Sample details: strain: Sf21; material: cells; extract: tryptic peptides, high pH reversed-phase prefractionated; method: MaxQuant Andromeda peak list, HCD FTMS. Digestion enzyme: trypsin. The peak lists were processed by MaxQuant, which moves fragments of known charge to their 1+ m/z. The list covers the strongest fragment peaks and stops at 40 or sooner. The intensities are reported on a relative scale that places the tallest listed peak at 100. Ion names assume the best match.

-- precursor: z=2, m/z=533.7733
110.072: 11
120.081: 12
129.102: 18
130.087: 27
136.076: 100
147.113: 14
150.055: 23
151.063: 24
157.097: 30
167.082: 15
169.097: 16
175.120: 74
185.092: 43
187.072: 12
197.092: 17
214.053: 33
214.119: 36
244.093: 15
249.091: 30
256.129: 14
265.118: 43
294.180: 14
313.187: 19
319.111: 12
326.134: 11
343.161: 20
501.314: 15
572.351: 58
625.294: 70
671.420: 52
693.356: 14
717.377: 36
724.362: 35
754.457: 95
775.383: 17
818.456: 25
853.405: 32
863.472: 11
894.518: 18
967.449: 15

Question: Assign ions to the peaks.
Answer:
175.120 y1
185.092 b2-CH4SO
249.091 b2
501.314 y4
572.351 y5
671.420 y6
754.457 y7-CH4SO
818.456 y7

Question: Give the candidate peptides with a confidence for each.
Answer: {"TM[Oxidation]M[Oxidation]VANVLR": 0.99}

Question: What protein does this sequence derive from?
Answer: fumarate hydratase (LOC118267378, A0A9R0EIQ5, Spodoptera frugiperda), residues 399 to 407 (shared; other genes: 1).

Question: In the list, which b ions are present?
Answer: b2.

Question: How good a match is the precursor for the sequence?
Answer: Calculated m/z 533.7728 implies an error of +0.9 ppm.